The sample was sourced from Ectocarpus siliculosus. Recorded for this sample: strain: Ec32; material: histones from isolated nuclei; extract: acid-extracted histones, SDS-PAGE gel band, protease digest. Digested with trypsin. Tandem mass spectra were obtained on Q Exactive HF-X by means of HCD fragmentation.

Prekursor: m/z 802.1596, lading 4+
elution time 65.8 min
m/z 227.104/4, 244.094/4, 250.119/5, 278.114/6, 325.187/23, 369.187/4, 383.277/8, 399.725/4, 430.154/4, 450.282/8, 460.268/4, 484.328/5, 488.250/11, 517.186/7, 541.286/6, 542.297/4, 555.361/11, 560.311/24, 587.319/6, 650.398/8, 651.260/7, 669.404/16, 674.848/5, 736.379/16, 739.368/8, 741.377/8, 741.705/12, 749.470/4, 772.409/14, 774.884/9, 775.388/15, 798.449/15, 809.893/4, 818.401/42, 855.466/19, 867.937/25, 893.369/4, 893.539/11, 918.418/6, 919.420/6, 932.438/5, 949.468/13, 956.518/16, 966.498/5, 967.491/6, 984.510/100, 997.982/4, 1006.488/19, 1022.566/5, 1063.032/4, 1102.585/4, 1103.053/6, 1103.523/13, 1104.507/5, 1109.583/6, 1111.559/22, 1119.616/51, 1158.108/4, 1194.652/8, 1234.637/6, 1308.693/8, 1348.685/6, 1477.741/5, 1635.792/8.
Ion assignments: 450.282 y3; 650.398 y5; 749.470 y6; 1022.566 y9; 1119.616 y10; 560.311 y10^2+; 1234.637 y11; 1348.685 y12; 674.848 y12^2+; 1477.741 y13; 739.368 y13^2+; 774.884 y14^2+; 1635.792 y15; 818.401 y15^2+; 867.937 y16^2+; 949.468 y17^2+; 1006.488 y18^2+; 1063.032 y19^2+; 1111.559 y20^2+; 741.377 y20^3+; 383.277 b3; 484.328 b4; 555.361 b5; 669.404 b6; 798.449 b7; 399.725 b7^2+; 855.466 b8; 984.510 b9; 541.286 b10^2+; 1194.652 b11; 1308.693 b12; 736.379 b13^2+; 1102.585 y10-NH3; 809.893 y15-NH3^2+; 997.982 y18-NH3^2+; 1103.053 y20-NH3^2+; 966.498 b9-H2O; 967.491 b9-NH3; 956.518 a9; 227.104 int EP; 244.094 int NE; 250.119 int NY-CO; 278.114 int NY; 325.187 int PLN; 430.154 int NEGE; 488.250 int PLNY; 587.319 int PLNYV; 741.705 y20^3+ isotope; 775.388 y14^2+ isotope
Suggested sequence: RILTANEGEPLNYVSAENDPEGSVSIFKR, probability 0.99
Formula: C139H221N39O48
Theoretical neutral mass: 3204.6051 Da
Share of listed intensity explained: 86%
Bonds covered: 21 of 28
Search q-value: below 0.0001
Source protein: Alkaline phosphatase (Esi_0016_0048, D7FLI4)
Protein positions: 128-156
Protein's organism: Ectocarpus siliculosus
Precursor neutral mass: 3204.609 Da
Residues whose order the peaks leave open: R1-L3, E21-S23, S25-I26, F27-R29